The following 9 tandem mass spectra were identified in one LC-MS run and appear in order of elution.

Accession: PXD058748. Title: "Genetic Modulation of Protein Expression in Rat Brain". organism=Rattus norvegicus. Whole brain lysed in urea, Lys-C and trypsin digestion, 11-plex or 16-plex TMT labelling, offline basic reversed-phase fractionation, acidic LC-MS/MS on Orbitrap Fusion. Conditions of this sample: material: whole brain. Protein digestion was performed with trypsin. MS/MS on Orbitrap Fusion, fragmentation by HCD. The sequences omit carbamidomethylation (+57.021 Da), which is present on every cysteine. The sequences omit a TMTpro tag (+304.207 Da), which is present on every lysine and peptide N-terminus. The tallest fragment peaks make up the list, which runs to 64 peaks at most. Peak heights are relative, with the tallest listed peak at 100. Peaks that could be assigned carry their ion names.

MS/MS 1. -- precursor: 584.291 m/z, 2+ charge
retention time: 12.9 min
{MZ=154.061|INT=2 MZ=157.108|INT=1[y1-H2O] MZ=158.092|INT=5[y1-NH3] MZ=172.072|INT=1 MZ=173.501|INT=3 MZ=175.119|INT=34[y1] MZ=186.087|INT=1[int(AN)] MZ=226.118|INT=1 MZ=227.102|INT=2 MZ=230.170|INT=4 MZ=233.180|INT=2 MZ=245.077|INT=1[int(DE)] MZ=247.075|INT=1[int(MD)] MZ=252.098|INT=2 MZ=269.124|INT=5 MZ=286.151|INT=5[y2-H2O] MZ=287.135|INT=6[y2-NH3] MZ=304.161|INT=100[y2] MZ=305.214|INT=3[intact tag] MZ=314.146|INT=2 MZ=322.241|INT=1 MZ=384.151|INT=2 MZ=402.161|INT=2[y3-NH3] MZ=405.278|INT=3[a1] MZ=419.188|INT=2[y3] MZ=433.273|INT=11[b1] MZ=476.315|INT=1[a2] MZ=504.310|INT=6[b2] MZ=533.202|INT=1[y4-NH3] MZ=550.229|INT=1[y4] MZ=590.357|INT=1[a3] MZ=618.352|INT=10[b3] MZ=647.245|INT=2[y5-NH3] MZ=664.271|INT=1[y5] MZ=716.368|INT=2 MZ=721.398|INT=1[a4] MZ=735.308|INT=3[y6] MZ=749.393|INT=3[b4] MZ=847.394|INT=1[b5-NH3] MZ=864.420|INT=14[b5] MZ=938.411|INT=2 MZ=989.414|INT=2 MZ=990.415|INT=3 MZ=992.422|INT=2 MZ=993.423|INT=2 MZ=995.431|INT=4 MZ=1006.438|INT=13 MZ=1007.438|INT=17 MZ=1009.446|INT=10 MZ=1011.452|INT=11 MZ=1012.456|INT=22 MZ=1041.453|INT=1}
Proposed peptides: {"QANMDER": "99%"}
Molecular formula: C40[13C]7H79N13[15N]2O17S; Theoretical neutral mass: 1166.5675 Da; Explained intensity: 66%; Backbone bonds with an ion: 6 of 6

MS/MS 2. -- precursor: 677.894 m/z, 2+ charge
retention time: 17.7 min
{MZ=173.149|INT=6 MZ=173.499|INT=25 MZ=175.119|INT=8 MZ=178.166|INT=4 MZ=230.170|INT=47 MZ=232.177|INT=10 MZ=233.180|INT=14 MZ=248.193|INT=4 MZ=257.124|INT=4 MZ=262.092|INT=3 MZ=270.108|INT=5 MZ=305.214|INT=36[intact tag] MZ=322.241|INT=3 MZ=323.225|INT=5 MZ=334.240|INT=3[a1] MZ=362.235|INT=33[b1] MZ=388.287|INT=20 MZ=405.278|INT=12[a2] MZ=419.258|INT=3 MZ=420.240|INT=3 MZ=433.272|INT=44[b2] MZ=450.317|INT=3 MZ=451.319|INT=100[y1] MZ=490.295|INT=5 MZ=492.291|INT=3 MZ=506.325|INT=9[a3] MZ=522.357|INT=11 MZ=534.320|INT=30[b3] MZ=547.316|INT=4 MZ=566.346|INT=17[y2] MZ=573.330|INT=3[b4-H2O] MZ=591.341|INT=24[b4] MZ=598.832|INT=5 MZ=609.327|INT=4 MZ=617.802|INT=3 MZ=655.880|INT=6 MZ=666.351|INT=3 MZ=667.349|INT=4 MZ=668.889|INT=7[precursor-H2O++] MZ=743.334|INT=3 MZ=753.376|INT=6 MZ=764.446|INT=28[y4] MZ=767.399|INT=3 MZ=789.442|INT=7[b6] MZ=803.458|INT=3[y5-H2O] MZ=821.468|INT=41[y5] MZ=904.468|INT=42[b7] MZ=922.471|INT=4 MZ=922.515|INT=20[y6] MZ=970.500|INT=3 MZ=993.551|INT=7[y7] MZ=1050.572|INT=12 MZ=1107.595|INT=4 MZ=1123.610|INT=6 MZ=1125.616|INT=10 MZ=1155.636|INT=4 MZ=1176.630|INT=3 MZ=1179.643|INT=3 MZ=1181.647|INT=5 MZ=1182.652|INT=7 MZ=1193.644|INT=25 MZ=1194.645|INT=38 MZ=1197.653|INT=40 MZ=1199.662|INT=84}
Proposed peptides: {"GATGPTDK": "99%"}
Molecular formula: C46[13C]14H101N11[15N]4O19; Theoretical neutral mass: 1353.7749 Da; Explained intensity: 49%; Backbone bonds with an ion: 6 of 7

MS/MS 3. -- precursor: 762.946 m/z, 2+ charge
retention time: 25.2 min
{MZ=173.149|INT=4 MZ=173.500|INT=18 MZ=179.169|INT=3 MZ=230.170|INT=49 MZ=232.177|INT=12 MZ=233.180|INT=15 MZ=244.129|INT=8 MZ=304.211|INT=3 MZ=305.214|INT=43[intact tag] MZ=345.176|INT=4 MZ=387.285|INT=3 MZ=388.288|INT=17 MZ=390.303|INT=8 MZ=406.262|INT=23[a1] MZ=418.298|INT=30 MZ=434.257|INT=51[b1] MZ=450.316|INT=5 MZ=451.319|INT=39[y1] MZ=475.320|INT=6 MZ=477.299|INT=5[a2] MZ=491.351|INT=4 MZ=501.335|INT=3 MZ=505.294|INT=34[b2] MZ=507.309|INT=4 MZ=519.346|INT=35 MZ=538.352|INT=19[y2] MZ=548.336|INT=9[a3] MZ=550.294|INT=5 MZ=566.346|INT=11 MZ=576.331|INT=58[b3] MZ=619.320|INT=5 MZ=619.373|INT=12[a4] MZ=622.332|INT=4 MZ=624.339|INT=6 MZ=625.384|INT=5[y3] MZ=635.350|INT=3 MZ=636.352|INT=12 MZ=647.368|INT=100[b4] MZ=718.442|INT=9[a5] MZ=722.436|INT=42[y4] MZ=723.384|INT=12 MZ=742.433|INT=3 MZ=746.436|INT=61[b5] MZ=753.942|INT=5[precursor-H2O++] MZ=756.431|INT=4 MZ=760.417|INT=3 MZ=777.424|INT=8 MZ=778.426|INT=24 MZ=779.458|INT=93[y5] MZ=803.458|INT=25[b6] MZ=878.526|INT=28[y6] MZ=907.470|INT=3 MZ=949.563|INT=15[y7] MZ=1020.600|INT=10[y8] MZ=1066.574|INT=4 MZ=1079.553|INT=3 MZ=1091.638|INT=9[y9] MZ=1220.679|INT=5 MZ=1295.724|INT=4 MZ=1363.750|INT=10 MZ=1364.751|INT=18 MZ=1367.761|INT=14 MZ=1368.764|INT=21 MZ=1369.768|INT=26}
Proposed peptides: {"EAAAVGPSSK": "99%"}
Molecular formula: C54[13C]14H115N13[15N]4O21; Theoretical neutral mass: 1523.8805 Da; Explained intensity: 61%; Backbone bonds with an ion: 9 of 9
Likely interfering peptide: TTESPSATKPDDK, charge 3, m/z 763.76; its peaks: b2 (507.309); y2 (566.346); b3 (636.352); b4 (723.384); y4 (778.426); b6 (907.470); b8 (1079.553)

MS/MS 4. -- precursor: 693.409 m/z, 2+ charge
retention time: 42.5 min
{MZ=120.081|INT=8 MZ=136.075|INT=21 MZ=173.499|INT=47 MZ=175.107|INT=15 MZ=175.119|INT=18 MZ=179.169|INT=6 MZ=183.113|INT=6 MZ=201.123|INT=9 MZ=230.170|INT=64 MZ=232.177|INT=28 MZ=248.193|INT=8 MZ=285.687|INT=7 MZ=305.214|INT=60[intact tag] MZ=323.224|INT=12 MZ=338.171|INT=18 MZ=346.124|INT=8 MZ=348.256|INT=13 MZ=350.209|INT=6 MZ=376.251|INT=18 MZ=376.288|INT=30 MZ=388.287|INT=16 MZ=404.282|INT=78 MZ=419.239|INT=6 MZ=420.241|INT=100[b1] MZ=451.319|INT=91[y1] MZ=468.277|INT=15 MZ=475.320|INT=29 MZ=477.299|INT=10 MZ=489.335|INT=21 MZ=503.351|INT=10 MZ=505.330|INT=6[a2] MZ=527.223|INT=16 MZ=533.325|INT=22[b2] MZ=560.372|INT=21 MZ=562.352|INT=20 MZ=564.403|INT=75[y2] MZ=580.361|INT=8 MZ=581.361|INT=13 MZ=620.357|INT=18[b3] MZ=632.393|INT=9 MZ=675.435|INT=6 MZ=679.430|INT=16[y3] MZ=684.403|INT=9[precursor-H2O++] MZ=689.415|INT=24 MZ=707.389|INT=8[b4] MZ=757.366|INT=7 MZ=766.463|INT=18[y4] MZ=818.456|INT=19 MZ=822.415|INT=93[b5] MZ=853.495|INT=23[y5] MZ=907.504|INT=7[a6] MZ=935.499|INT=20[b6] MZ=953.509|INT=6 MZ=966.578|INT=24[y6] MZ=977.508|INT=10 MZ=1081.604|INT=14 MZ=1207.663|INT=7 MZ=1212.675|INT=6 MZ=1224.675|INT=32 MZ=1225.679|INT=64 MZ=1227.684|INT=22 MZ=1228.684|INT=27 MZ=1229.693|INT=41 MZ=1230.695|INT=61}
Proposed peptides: {"DLSSDIK": "99%"}
Molecular formula: C48[13C]14H106N10[15N]4O20; Theoretical neutral mass: 1384.8059 Da; Explained intensity: 38%; Backbone bonds with an ion: 6 of 6

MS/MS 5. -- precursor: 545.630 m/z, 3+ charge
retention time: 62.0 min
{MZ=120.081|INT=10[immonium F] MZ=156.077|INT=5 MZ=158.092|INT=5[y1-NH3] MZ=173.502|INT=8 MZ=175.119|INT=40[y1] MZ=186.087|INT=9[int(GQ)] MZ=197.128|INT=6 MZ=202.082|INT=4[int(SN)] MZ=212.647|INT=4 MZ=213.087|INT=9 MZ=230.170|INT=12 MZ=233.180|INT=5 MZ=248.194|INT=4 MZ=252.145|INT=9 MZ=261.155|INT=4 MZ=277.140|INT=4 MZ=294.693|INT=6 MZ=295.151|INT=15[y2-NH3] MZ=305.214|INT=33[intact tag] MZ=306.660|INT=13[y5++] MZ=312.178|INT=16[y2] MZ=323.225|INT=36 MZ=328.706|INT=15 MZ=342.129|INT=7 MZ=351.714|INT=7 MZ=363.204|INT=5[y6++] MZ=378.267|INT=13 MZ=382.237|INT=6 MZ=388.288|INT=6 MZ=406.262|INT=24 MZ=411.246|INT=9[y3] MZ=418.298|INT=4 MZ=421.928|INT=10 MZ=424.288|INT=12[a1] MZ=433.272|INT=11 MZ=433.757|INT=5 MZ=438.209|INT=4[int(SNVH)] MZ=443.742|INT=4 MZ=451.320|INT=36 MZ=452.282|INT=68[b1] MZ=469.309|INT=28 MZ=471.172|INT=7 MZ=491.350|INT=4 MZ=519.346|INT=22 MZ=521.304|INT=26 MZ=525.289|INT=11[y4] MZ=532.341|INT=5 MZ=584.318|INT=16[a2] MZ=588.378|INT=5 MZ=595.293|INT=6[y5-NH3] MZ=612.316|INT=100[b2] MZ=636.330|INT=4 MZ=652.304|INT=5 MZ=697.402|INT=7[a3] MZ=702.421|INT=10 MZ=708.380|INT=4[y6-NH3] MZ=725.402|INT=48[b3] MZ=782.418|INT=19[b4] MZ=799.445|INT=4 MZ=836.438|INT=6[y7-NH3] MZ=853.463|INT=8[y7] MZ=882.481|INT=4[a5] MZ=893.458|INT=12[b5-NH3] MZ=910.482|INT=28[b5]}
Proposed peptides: {"FCLGQLSNVHR": "99%"}
Molecular formula: C65[13C]7H116N20[15N]2O19S; Theoretical neutral mass: 1633.8683 Da; Explained intensity: 58%; Backbone bonds with an ion: 10 of 10

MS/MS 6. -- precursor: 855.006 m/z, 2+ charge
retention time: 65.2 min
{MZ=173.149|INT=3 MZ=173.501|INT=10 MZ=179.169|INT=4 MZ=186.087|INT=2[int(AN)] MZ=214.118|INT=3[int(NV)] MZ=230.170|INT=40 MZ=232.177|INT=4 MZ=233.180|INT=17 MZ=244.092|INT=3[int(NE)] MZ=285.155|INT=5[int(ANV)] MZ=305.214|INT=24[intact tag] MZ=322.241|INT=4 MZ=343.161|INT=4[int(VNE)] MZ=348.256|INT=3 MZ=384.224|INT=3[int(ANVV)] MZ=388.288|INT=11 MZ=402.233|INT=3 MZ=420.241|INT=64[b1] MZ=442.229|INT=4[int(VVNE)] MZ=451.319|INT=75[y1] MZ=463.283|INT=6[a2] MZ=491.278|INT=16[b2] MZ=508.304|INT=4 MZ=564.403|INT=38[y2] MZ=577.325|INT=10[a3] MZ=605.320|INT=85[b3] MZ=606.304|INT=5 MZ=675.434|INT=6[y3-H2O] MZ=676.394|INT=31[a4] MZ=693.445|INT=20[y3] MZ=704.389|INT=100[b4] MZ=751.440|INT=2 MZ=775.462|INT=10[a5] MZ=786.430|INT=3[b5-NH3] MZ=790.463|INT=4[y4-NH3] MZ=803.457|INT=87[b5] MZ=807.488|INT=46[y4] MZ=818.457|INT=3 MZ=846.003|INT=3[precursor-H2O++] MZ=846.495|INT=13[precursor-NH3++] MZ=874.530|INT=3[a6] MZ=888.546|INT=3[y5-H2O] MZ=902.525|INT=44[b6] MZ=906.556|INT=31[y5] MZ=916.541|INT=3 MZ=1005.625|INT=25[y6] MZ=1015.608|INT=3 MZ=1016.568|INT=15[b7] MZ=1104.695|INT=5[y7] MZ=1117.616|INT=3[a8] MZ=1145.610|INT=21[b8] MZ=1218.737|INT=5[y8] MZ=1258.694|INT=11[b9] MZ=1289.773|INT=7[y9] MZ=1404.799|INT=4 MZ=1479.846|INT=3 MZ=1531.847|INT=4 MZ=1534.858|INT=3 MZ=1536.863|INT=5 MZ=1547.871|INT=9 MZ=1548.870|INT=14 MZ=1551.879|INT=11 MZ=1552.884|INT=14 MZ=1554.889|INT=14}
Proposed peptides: {"DANVVVNELK": "99%"}
Molecular formula: C63[13C]14H131N15[15N]4O23; Theoretical neutral mass: 1708.0016 Da; Explained intensity: 81%; Backbone bonds with an ion: 9 of 9

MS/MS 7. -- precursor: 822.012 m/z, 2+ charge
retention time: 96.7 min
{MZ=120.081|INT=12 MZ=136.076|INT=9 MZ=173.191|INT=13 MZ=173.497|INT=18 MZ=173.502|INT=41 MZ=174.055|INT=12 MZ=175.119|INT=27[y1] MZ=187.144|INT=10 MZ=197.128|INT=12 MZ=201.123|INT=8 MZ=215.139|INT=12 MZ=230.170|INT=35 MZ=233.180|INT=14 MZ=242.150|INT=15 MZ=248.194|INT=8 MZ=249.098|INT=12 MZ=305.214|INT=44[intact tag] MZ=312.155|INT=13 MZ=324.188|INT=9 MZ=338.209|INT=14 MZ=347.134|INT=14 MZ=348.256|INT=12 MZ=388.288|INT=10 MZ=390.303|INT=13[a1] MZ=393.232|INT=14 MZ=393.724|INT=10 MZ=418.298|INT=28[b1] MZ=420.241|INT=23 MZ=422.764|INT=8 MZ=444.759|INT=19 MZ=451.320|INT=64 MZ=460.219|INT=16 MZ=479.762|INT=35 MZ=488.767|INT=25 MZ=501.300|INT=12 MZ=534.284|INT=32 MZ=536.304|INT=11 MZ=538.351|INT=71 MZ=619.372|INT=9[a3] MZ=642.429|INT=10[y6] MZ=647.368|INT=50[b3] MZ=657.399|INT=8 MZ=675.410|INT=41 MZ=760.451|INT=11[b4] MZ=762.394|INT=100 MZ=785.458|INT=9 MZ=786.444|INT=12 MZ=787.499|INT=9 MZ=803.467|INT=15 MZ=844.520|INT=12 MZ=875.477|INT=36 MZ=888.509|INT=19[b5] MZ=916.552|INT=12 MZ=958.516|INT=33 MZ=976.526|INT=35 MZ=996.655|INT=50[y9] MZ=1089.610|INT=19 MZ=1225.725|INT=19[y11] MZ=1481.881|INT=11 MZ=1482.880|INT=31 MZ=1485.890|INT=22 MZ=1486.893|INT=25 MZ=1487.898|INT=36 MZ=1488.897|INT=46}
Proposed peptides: {"LNDIQLALVIAR": "99%"}
Molecular formula: C68[13C]7H132N18[15N]2O20; Theoretical neutral mass: 1642.0102 Da; Explained intensity: 19%; Backbone bonds with an ion: 6 of 11

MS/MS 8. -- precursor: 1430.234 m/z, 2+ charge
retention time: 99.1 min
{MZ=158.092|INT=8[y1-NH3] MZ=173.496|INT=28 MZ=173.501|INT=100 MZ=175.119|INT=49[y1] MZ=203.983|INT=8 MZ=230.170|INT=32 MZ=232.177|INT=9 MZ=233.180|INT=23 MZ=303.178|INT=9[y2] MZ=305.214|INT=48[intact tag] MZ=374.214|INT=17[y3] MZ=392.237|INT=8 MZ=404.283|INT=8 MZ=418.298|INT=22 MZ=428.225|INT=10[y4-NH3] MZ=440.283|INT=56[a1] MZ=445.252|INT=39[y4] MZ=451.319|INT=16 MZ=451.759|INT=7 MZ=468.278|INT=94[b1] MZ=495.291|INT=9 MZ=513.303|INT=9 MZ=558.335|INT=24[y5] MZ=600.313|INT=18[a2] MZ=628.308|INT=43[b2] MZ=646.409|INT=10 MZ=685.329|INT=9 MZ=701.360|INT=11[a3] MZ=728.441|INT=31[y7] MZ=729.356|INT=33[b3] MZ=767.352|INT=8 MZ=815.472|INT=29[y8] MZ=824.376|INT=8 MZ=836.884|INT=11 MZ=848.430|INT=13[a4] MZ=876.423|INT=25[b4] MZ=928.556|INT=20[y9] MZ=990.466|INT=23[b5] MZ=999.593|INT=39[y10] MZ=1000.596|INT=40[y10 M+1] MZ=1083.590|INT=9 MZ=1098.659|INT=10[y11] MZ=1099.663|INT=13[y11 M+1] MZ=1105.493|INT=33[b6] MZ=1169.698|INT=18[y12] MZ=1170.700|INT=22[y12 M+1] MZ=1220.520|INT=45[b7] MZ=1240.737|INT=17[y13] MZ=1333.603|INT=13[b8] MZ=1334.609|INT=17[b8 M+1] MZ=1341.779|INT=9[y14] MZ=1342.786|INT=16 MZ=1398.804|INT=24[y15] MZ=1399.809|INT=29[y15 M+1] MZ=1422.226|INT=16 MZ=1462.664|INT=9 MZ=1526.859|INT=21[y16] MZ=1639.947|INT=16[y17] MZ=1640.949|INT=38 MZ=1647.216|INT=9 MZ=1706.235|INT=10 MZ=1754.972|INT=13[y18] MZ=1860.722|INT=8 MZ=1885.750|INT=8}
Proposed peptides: {"YCTFNDDIQGTAAVALSGLLAAQR": "99%"}
Molecular formula: C118[13C]7H200N32[15N]2O40S; Theoretical neutral mass: 2858.4557 Da; Explained intensity: 69%; Backbone bonds with an ion: 22 of 23

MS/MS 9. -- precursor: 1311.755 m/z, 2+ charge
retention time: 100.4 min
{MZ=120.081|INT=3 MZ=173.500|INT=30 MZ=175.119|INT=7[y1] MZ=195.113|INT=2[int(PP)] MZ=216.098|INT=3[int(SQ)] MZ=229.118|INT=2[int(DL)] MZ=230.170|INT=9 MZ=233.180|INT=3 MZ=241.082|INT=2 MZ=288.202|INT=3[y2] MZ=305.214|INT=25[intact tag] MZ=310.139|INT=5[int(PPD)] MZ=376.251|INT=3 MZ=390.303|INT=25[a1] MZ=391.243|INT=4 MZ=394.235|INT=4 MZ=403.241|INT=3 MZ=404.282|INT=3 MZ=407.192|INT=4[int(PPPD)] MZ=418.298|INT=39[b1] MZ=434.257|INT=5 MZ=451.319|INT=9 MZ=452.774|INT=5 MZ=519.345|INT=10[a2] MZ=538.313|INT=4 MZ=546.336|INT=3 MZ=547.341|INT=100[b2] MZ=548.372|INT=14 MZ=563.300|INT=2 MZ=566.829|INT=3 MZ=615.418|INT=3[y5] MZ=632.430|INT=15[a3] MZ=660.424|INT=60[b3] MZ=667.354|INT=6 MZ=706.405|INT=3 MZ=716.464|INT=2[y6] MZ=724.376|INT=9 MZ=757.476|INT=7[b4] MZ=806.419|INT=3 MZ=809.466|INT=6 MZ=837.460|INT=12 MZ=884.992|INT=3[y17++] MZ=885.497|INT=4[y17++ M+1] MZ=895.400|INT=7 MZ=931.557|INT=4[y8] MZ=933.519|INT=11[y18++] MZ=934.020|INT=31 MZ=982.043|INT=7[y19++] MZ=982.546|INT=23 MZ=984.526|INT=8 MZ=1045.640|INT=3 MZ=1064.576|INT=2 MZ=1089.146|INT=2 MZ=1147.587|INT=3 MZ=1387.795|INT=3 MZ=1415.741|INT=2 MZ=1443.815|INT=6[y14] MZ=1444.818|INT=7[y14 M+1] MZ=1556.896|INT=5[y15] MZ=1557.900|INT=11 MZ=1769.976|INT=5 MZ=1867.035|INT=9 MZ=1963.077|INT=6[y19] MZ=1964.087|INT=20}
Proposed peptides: {"IELPPPDLGPSSALSQTLTLLR": "99%"}
Molecular formula: C112[13C]7H201N27[15N]2O36; Theoretical neutral mass: 2621.4965 Da; Explained intensity: 57%; Backbone bonds with an ion: 12 of 21